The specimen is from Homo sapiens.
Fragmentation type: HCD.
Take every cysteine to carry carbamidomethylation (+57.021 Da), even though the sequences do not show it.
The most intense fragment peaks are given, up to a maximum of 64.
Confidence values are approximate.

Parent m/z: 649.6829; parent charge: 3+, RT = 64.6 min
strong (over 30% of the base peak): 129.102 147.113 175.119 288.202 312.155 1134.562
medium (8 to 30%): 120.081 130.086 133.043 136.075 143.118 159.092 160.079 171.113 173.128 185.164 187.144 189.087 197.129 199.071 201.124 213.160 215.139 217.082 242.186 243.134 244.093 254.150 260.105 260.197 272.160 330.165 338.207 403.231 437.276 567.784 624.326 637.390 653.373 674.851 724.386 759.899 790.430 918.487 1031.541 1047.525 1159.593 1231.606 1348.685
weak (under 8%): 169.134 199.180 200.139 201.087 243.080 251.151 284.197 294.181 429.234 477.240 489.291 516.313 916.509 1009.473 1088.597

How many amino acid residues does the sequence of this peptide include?
18 residues long.

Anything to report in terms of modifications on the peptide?
No, none to report.

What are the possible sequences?
DTLVAVTISEGAHHLDLR, firm

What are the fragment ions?
y1 175.119, y2 288.202, y3 403.231, y4 516.313, y5 653.373, y6 790.430, y8 918.487, y9 1047.525, y10 1134.562, y10++ 567.784, y11++ 624.326, y12 1348.685, y12++ 674.851, y13++ 724.386, y14++ 759.899, y17++ 916.509, b2 217.082, b3 330.165, b4 429.234, b2-H2O 199.071, b3-H2O 312.155, a2 189.087, int VA-CO 143.118, int VA 171.113, int VT-CO 173.128, int LV-CO 185.164, int TL-CO 187.144, int TL-H2O 197.129, int VT 201.124, int LV 213.160, int TL 215.139, int HL 251.151, int AVT-H2O 254.150, int AVT 272.160, int LVA 284.197